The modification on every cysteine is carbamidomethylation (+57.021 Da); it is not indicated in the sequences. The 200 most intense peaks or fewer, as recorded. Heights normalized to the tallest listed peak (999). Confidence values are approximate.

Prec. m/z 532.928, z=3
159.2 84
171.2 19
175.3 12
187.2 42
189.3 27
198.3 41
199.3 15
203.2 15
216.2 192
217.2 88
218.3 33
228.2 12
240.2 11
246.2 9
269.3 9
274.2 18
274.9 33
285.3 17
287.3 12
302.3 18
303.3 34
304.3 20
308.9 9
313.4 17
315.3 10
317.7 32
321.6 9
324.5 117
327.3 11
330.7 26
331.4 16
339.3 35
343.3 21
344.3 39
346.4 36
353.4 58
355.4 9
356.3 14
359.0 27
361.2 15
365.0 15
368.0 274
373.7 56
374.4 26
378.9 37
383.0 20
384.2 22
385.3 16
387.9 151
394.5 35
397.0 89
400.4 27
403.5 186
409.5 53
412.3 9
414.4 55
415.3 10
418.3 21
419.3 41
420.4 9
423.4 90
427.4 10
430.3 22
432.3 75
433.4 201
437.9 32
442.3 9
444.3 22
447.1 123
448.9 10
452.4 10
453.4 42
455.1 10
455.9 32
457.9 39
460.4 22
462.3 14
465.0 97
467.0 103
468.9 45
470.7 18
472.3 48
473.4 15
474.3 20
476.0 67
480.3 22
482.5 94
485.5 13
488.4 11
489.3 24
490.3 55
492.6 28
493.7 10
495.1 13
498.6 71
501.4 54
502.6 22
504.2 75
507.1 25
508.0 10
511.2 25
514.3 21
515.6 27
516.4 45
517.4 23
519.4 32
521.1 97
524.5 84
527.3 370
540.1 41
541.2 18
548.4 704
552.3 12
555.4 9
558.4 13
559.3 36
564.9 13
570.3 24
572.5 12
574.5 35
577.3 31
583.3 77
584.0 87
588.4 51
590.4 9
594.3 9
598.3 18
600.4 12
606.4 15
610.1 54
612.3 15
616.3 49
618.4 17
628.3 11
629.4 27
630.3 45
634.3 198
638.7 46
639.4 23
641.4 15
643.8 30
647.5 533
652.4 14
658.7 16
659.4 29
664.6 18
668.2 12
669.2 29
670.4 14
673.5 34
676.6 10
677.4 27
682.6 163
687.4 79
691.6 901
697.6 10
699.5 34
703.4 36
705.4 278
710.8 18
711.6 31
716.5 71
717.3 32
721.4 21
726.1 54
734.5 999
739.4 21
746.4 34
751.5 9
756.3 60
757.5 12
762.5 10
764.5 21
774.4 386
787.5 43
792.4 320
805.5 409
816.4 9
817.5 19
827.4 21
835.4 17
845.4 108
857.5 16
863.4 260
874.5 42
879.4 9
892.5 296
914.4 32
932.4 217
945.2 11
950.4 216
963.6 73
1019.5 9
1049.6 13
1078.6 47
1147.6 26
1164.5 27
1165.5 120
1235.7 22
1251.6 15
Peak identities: y4 at 433.4 | y5 +D at 548.4 | y6 +V at 647.5 | y6(2+) at 324.5 | y7 +S at 734.5 | y7(2+) at 368.0 | y8 +A at 805.5 | y8(2+) at 403.5 | y9 +S at 892.5 | y9(2+) at 447.1 | y10 +A at 963.6 | y10(2+) at 482.5 | y11 +D at 1078.6 | y12 +S at 1165.5 | y14(2+) +SE at 691.6 | b2 +SK at 216.2 | b3 +S at 303.3 | b5 +ES at 519.4 | b6 +D at 634.3 | b7 +A at 705.4 | b8 +S at 792.4 | b8(2+) at 397.0 | b9 +A at 863.4 | b10 +S at 950.4 | b12 +VD at 1164.5 | y6-H2O at 629.4 | y14-H2O(2+) at 682.6 | b6-H2O at 616.3 | b7-H2O at 687.4 | b8-H2O at 774.4 | b8-H2O(2+) at 387.9 | b9-H2O at 845.4 | b9-H2O(2+) at 423.4 | b10-H2O at 932.4 | b10-H2O(2+) at 467.0 | p-H2O(3+) at 527.3
Candidates:
1. SKSESDASASVDSKAK	99%
Formula: C63H109N19O29 | Calculated monoisotopic mass: 1595.7639 Da | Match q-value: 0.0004 | Species: Pogona vitticeps

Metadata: Origin (species): Pogona vitticeps. Enzymatic digestion was performed using trypsin. The mass spectrometer used for acquisition was Orbitrap Fusion Lumos. Fragment tolerance: 0.5 m/z.